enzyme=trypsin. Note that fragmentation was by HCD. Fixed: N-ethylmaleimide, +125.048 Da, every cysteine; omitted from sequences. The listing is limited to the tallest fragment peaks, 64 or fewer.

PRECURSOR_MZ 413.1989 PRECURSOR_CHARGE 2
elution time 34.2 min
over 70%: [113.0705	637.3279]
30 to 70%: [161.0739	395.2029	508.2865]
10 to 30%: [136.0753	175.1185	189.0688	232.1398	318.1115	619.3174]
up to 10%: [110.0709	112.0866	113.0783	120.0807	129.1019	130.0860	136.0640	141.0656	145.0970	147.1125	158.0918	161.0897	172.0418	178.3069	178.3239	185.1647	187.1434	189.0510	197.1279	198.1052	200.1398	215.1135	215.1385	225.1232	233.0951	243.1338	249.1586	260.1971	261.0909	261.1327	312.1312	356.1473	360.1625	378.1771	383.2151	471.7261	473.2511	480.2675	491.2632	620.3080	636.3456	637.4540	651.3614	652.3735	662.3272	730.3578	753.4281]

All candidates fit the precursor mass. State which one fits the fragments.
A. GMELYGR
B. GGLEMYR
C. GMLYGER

Choice A, GMELYGR. Ion types: b and y; matched: 7 for A, 1 for B and 3 for C.

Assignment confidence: firm, 99%
Peak identities:
175.1185	y1
232.1398	y2
395.2029	y3
508.2865	y4
637.3279	y5
189.0688	b2
318.1115	b3
158.0918	y1-NH3
215.1135	y2-NH3
378.1771	y3-NH3
491.2632	y4-NH3
619.3174	y5-H2O
620.3080	y5-NH3
161.0739	a2
215.1385	internal EL-CO
225.1232	internal EL-H2O
233.0951	internal ME-CO
243.1338	internal EL
261.0909	internal ME
112.0866	imm R-NH3
136.0753	imm Y